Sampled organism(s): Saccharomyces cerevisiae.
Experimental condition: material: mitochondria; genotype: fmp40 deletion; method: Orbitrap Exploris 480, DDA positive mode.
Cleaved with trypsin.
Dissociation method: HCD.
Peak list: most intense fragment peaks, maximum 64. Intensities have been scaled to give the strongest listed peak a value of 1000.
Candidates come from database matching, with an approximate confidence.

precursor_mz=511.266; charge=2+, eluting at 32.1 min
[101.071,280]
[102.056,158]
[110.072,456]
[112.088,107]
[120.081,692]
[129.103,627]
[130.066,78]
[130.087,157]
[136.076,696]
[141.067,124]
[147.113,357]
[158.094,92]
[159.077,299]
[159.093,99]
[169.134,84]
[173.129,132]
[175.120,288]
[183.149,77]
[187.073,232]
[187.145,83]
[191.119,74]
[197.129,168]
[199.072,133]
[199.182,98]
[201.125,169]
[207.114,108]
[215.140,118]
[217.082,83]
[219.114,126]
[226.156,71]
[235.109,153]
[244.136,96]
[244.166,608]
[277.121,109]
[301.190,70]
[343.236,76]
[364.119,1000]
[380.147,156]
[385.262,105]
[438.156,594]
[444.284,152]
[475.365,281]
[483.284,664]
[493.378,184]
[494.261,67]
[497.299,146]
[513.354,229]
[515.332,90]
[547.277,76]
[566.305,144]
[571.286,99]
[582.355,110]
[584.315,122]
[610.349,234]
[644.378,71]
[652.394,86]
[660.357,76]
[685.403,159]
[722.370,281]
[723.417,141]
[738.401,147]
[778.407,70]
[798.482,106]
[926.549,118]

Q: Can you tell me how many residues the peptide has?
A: Number of residues: 9.

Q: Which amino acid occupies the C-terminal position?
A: That is lysine (K).

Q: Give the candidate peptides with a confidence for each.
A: GEISEYVPK
Assignment confidence: 0.99

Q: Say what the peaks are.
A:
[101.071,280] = none
[102.056,158] = immonium E
[110.072,456] = none
[112.088,107] = none
[120.081,692] = none
[129.103,627] = y1-H2O
[130.066,78] = none
[130.087,157] = y1-NH3
[136.076,696] = immonium Y
[141.067,124] = none
[147.113,357] = y1
[158.094,92] = none
[159.077,299] = a2
[159.093,99] = none
[169.134,84] = none
[173.129,132] = none
[175.120,288] = none
[183.149,77] = none
[187.073,232] = b2
[187.145,83] = none
[191.119,74] = none
[197.129,168] = none
[199.072,133] = none
[199.182,98] = none
[201.125,169] = none
[207.114,108] = none
[215.140,118] = none
[217.082,83] = none
[219.114,126] = none
[226.156,71] = y2-H2O
[235.109,153] = none
[244.136,96] = none
[244.166,608] = y2
[277.121,109] = none
[301.190,70] = none
[343.236,76] = y3
[364.119,1000] = none
[380.147,156] = SEY internal
[385.262,105] = none
[438.156,594] = none
[444.284,152] = none
[475.365,281] = none
[483.284,664] = none
[493.378,184] = none
[494.261,67] = none
[497.299,146] = none
[513.354,229] = none
[515.332,90] = none
[547.277,76] = none
[566.305,144] = none
[571.286,99] = none
[582.355,110] = none
[584.315,122] = none
[610.349,234] = none
[644.378,71] = none
[652.394,86] = none
[660.357,76] = none
[685.403,159] = none
[722.370,281] = y6
[723.417,141] = none
[738.401,147] = none
[778.407,70] = none
[798.482,106] = none
[926.549,118] = none

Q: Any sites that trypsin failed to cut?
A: There are none.